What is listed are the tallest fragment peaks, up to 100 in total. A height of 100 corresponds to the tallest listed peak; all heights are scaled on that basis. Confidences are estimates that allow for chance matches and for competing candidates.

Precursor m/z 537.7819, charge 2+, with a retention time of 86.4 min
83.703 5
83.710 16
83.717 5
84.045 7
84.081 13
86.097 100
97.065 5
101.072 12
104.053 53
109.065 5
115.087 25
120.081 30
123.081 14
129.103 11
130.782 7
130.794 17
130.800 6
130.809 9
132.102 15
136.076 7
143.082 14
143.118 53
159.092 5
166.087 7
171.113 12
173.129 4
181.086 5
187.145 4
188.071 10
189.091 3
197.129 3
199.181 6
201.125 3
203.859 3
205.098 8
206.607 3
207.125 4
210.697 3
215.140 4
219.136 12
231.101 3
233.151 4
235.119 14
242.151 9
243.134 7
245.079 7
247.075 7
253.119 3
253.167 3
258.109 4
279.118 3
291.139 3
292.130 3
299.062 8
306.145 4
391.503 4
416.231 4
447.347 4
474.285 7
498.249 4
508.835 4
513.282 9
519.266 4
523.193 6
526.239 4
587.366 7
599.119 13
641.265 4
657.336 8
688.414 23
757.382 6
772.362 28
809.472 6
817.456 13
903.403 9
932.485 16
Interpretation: AADETLRLW
Confidence: very high, 99%
Mods: none; Chemical formula: C48H75N13O15; Calculated mass: 1073.5506 Da; Measured neutral mass: 1073.549 Da; Order not fixed by the main ion series: none
Fragment assignments:
y1	205.098
y3	474.285
y4	587.366
y5	688.414
y6	817.456
y7	932.485
b2	143.082
b3	258.109
b7	757.382
a2	115.087
immonium E-H2O	84.045
immonium L/I	86.097
immonium W	159.092

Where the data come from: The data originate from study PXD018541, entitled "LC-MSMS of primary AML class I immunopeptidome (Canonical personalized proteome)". The analysed material came from Homo sapiens. Take into account that no protease digestion was applied to these peptides. The peptides were measured on Q Exactive HF.